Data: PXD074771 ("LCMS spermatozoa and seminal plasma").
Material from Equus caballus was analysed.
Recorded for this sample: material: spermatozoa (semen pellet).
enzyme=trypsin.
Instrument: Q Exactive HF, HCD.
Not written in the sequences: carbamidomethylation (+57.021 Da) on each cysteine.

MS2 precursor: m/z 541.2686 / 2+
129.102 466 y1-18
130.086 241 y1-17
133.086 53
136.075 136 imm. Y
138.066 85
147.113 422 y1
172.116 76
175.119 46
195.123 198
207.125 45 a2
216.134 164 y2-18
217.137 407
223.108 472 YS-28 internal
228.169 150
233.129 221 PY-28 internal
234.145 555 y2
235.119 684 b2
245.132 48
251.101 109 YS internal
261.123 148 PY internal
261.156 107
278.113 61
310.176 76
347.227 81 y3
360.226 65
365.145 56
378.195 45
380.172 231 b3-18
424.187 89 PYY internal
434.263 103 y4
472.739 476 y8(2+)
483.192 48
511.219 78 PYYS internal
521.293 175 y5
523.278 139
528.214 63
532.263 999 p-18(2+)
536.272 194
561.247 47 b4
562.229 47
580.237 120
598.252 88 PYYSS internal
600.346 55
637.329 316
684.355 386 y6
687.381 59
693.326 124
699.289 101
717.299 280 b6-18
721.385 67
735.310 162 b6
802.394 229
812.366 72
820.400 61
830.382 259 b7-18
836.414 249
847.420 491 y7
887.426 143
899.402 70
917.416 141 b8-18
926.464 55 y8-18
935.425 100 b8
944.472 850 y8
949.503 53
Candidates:
* HPYYSSISK [confident]
Modifications: none
Formula: C50H72N12O15
Precursor mass error: -1.3 ppm
Intensity explained: 70%
Cleavages seen: 8 of 8
Protein match: Phosphoglycerate mutase (PGAM2, A0A9L0TKB5)
Organism: Equus caballus